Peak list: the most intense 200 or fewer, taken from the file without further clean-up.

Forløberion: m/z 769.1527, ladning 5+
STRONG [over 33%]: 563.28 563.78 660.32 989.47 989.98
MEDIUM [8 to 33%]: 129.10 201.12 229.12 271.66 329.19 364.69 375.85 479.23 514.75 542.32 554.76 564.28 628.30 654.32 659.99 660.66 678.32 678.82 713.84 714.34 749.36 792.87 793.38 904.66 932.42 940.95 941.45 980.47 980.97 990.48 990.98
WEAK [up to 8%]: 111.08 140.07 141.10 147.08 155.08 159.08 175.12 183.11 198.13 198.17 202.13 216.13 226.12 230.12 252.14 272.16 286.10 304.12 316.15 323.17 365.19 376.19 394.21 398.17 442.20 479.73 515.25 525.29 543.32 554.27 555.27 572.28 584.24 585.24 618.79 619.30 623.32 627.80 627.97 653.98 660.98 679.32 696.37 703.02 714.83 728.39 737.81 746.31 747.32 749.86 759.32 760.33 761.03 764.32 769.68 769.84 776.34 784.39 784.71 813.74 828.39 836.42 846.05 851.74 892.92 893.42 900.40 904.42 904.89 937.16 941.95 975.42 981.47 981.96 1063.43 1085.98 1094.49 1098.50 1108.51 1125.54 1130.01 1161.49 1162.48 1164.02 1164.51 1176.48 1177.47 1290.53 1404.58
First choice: VESSEAKEDGEENSASSKPPGAASAATEPAGGDADGRPGR
Est. probability: 99%
Molecular formula: C153H245N49O67
Monoisotopic mass: 3840.7270 Da
Cleavages seen: 22 of 39
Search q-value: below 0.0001
Explained peaks:
ion	m/z
y1	175.12
y3	329.19
y5	542.32
y5^2+	271.66
y7	728.39
y7^2+	364.69
y10^2+	479.23
y11^2+	514.75
y12	1125.54
y12^2+	563.28
y12^3+	375.85
y13^2+	627.80
y14^2+	678.32
y15^2+	713.84
y16^2+	749.36
y17^2+	792.87
y18^2+	828.39
y21^2+	940.95
y22^2+	989.47
y22^3+	659.99
y26^3+	784.39
b2	229.12
b3	316.15
b9	975.42
b11	1161.49
b12	1290.53
b13	1404.58
b14^2+	746.31
y5-17	525.29
y12-17	1108.51
y12-18^2+	554.27
y12-17^2+	554.76
y13-18^2+	618.79
y22-18^2+	980.47
y22-17^2+	980.97
b24-18^2+	1164.02
b24-17^2+	1164.51
a2	201.12
internal-PG	155.08
internal-SA	159.08
internal-SK-18	198.13
internal-SK	216.13
internal-PGA	226.12
internal-PPG	252.14
internal-ESS-18	286.10
internal-ESS	304.12
internal-PPGA	323.17
internal-PPGAA	394.21
internal-PAGGD	398.17
a2 isotope	202.13
b2 isotope	230.12
y5^2+ isotope	272.16
y7^2+ isotope	365.19
y12^3+ isotope	376.19
y10^2+ isotope	479.73
y11^2+ isotope	515.25
y5 isotope	543.32
y12-17^2+ isotope	555.27
y12^2+ isotope	563.78
y12^2+ 2nd isotope	564.28
y13^2+ isotope	628.30
y22^3+ isotope	660.32
y22^3+ 2nd isotope	660.66
y22^3+ 3rd isotope	660.98
y14^2+ isotope	678.82
y14^2+ 2nd isotope	679.32
y15^2+ isotope	714.34
y16^2+ isotope	749.86
y17^2+ isotope	793.38
y21^2+ isotope	941.45
y21^2+ 2nd isotope	941.95
y22-17^2+ isotope	981.47
y22^2+ isotope	989.98
y22^2+ 2nd isotope	990.48
y22^2+ 3rd isotope	990.98

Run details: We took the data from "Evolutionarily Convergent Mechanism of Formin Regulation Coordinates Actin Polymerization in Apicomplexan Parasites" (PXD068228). Species of origin: Toxoplasma gondii ME49. The study asks how formin 1 (FRM1) in Toxoplasma gondii is positioned at the parasite apex and regulated during the switch from intracellular replication to motility. Proteins bound to beads, likely co-purifying with FRM1, were identified by mass spectrometry; this revealed a complex with a protein methyltransferase. The sample: strain: ME49; extract: in-gel tryptic digest. The proteins underwent trypsin digestion. The spectra were recorded on Orbitrap Eclipse.